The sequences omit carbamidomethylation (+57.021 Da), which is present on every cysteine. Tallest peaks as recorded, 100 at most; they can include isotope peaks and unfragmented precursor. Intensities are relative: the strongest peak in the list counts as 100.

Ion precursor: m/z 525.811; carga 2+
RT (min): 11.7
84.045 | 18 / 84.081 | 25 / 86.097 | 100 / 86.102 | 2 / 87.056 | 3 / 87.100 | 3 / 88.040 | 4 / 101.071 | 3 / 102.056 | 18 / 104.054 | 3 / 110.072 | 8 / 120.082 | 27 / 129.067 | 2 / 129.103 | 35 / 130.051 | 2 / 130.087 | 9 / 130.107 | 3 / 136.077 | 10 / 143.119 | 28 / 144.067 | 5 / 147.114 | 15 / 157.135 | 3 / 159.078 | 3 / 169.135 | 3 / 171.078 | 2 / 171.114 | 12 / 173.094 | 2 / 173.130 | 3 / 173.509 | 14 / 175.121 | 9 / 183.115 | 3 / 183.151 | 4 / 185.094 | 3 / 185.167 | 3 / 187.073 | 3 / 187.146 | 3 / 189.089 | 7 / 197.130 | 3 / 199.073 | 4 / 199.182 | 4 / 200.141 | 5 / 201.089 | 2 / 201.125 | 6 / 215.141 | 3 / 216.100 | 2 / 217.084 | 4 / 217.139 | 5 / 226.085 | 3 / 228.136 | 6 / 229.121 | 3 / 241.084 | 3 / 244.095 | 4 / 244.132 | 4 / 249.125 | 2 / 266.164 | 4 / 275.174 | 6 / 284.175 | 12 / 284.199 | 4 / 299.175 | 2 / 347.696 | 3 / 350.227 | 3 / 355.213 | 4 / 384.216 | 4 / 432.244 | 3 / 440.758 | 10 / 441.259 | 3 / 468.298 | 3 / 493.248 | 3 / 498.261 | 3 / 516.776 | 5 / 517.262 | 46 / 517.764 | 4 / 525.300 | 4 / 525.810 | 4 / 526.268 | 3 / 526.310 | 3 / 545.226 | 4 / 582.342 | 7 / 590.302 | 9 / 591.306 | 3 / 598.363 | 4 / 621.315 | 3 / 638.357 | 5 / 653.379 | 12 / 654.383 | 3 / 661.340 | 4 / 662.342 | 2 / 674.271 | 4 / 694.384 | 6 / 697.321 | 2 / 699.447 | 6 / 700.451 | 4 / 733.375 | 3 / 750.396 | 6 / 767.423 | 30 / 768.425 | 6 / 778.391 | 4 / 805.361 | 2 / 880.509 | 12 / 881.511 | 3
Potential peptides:
1. GLINANLAHK (confident, 99%)
Intensity explained: 50% | Backbone bonds with an ion: 8 of 9 | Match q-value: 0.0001 | Protein: Delta-aminolevulinic acid dehydratase (HEM2, P05373) | Protein's organism: Saccharomyces cerevisiae | Measured neutral mass: 1049.607 Da | Order not fixed by the main ion series: G1-L2
Interpreted peaks: immonium K-NH3 84.08 | immonium L/I 86.10 | immonium N 87.06 | immonium L/I isotope 87.10 | immonium H 110.07 | y1-H2O+ 129.10 | y1-NH3+ 130.09 | y1-H2O+ isotope 130.11 | a2+ 143.12 | y1+ 147.11 | b2+ 171.11 | y2-H2O+ 266.16 | y2+ 284.18 | b3+ 284.20 | int(INA) 299.18 | y3+ 355.21 | y7++ 384.22 | y8-NH3++ 432.24 | y8++ 440.76 | y8++ isotope 441.26 | y4+ 468.30 | parent++ 525.81 | parent++ isotope 526.31 | y5+ 582.34 | y6+ 653.38 | y6+ isotope 654.38 | y7-NH3+ 750.40 | y7+ 767.42 | y7+ isotope 768.43 | y8+ 880.51 | y8+ isotope 881.51

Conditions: Sample: Saccharomyces cerevisiae. Recorded for this sample: method: nano C18 LC, Orbitrap Fusion DDA, label-free. The proteins underwent trypsin digestion. Fragmentation used: HCD.